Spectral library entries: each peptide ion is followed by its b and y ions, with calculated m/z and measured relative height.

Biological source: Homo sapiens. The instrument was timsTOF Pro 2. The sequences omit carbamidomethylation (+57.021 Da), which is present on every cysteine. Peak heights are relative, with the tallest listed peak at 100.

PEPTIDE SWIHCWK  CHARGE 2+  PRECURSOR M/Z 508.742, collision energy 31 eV
274.119	97	b2
333.192	22	y2
387.203	23	b3
493.223	20	y3
524.262	35	b4
630.282	100	y4
684.292	19	b5
743.366	24	y5
870.372	18	b6
929.445	33	y6

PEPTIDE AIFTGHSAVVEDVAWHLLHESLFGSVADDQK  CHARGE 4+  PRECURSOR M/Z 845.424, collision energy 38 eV
332.197	38	b3
390.198	37	y3
433.245	24	b4
505.225	27	y4
540.272	34	y10(2+)
576.262	66	y5
614.304	47	b12(2+)
627.325	37	b6
648.309	39	y12(2+)
663.838	22	b13(2+)
675.331	34	y6
699.357	31	b14(2+)
714.357	32	b7
716.839	34	y13(2+)
762.363	77	y7
773.381	26	y14(2+)
785.394	24	b8
792.396	18	b15(2+)
819.384	59	y8
829.923	25	y15(2+)
860.926	34	b16(2+)
884.462	37	b9
898.452	32	y16(2+)
917.468	27	b17(2+)
966.453	100	y9
974.010	63	b18(2+)
983.531	23	b10
991.492	27	y17(2+)
1027.010	37	y18(2+)
1042.539	37	b19(2+)
1076.545	29	y19(2+)
1079.537	22	y10
1112.573	39	b11
1134.058	42	y20(2+)
1150.577	18	b21(2+)
1166.569	26	y11
1198.579	18	y21(2+)
1207.119	21	b22(2+)
1227.600	21	b12
1248.114	18	y22(2+)
1280.653	14	b23(2+)
1295.611	20	y12
1297.648	8	y23(2+)
1326.669	14	b13
1333.167	22	y24(2+)
1397.706	23	b14
1545.754	22	y14
1654.323	3	y30(2+)

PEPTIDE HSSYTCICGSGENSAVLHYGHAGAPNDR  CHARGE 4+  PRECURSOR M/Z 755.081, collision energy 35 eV
425.182	6	b7(2+)
447.712	76	y9(2+)
475.194	58	b4
501.242	42	y4
576.241	55	b5
577.224	49	b10(2+)
597.774	52	y11(2+)
629.300	37	y6
654.316	94	y12(2+)
700.337	41	y7
703.850	53	y13(2+)
736.272	44	b6
739.368	45	y14(2+)
770.793	58	b14(2+)
782.884	100	y15(2+)
837.396	40	y8
839.906	64	y16(2+)
849.356	54	b7
894.418	41	y9
904.427	86	y17(2+)
932.938	47	y18(2+)
976.454	51	y19(2+)
1004.965	65	y20(2+)
1009.387	64	b8
1057.481	62	y10
1066.408	27	b9
1084.980	58	y21(2+)
1153.440	48	b10
1194.540	65	y11
1210.462	25	b11
1307.624	17	y12
1339.504	44	b12

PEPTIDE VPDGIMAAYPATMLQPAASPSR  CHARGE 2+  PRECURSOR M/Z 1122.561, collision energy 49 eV
446.236	100	y4
482.261	61	b5
613.301	57	b6
684.339	80	b7
685.363	70	y7
755.376	37	b8
918.439	73	b9
1326.683	48	y13
1489.747	72	y14
1656.812	9	b16

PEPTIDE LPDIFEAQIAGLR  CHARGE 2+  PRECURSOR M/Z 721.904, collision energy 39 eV
211.144	1	b2
288.203	7	y2
326.171	88	b3
345.224	10	y3
416.262	24	y4
439.255	6	b4
529.346	16	y5
586.324	8	b5
657.404	21	y6
715.366	11	b6
728.441	12	y7
786.403	4	b7
857.484	84	y8
914.462	7	b8
1004.552	100	y9
1027.546	2	b9
1098.583	3	b10
1117.636	20	y10
1155.604	3	b11
1232.663	23	y11
1268.688	2	b12
1329.716	8	y12

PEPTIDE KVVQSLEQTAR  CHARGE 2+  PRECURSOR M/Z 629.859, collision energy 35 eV
327.239	100	b3
455.298	67	b4
475.262	30	y4
604.305	22	y5
717.389	37	y6
804.421	34	y7
932.480	23	y8
1031.548	31	y9
1130.616	39	y10